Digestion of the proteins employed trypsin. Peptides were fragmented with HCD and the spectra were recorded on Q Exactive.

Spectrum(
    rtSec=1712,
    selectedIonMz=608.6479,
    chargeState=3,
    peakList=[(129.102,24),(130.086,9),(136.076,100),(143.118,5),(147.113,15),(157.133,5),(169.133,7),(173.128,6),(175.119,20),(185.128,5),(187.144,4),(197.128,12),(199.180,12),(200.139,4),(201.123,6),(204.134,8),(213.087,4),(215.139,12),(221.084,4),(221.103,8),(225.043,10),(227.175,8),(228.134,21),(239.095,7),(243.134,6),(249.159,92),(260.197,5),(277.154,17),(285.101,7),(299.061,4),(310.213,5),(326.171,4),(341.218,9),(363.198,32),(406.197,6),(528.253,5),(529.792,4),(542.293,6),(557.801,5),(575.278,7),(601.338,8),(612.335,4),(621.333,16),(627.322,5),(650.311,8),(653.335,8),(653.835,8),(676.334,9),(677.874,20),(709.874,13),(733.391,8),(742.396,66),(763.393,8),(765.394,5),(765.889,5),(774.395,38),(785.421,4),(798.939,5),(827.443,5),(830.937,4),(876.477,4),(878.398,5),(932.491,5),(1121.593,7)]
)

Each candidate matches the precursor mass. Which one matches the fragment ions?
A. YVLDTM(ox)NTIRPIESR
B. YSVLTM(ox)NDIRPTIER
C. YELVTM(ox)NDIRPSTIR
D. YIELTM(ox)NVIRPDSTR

YIELTM(ox)NVIRPDSTR, listed as D.

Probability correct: 0.99
Matched peaks:
Y immonium: 136.076
a2: 249.159
y13-CH4SO^2: 742.396
y13^2: 774.395
y3: 363.198
y1: 175.119
y12-CH4SO^2: 677.874
b2: 277.154
y11-CH4SO^2: 621.333
y12^2: 709.874
internal LT-H2O: 197.128
internal LT: 215.139
y11^2 iso1: 653.835
y11^2: 653.335
y5: 575.278
internal IE: 243.134
b3: 406.197
b13-H2O^2: 765.889
y7-NH3: 827.443
y14-CH4SO^2: 798.939
y13-H2O^2: 765.394
y14^2: 830.937
internal LT-CO: 187.144
internal PD: 213.087